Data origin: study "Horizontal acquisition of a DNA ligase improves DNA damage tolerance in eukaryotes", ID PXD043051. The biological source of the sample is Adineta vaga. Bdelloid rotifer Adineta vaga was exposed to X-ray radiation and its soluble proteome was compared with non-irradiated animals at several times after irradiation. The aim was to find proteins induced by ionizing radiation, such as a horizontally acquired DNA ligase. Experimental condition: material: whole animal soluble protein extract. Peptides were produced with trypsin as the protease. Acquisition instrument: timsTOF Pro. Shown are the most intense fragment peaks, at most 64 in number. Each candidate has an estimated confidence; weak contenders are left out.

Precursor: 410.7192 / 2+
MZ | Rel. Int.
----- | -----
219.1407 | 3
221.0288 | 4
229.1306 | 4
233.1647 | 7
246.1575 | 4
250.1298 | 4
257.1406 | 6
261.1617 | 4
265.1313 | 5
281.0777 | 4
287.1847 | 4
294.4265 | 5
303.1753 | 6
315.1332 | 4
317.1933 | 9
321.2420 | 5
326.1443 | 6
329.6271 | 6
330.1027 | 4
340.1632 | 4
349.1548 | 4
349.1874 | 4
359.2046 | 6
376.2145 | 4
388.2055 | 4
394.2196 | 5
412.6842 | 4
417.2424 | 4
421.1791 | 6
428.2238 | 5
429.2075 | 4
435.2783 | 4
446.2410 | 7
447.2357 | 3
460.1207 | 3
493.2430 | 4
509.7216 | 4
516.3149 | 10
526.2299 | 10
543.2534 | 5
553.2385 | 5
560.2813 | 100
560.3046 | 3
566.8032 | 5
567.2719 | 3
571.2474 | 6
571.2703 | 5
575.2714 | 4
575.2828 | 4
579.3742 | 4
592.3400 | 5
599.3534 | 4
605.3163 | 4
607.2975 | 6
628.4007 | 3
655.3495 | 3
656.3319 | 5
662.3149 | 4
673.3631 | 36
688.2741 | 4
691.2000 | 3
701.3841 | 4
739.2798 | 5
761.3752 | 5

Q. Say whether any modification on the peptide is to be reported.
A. No, there is none to report.

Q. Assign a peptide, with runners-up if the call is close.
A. FLNEAAR (98%)

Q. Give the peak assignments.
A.
m/z 560.2813: y5
m/z 673.3631: y6
m/z 317.1933: y3
m/z 233.1647: a2
m/z 446.2410: y4
m/z 428.2238: y4-H2O
m/z 543.2534: y5-NH3
m/z 656.3319: y6-NH3
m/z 315.1332: NEA internal
m/z 429.2075: y4-NH3
m/z 575.2828: b5
m/z 261.1617: b2
m/z 246.1575: y2
m/z 229.1306: y2-NH3
m/z 655.3495: y6-H2O

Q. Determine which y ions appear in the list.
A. y2, y3, y4, y5 and y6.

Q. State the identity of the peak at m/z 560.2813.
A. For m/z 560.2813, the assignment is y5: the last 5 residues (NEAAR), charge 1+.